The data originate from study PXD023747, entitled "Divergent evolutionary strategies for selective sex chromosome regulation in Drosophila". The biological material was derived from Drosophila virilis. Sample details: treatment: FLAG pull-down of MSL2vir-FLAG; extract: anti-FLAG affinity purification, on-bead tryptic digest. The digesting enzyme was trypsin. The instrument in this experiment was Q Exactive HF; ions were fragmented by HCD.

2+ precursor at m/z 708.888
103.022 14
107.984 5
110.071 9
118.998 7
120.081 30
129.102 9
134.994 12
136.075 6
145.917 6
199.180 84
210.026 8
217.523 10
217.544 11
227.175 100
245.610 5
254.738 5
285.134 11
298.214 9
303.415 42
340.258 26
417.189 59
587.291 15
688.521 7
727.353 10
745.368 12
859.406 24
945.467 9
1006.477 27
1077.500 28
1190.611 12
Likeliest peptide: LLLAFNSAGIHFN
Reliability: confident
Also possible: -
Theoretical neutral mass: 1415.7561 Da
Share of listed intensity explained: 74%
Cleavages seen: 7 of 12
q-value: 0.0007
Organism: Drosophila virilis
Observed mass: 1415.761 Da
Residues the ladder does not order: S7-A8, G9-I10, H11-N13
Peak identities:
immonium H: 110.071
immonium F: 120.081
a(2): 199.180
b(2): 227.175
internal HF: 285.134
internal LLA: 298.214
b(3): 340.258
y(3): 417.189
y(5): 587.291
y(7)-H2O: 727.353
y(7): 745.368
y(8): 859.406
y(9): 1006.477
y(10): 1077.500
y(11): 1190.611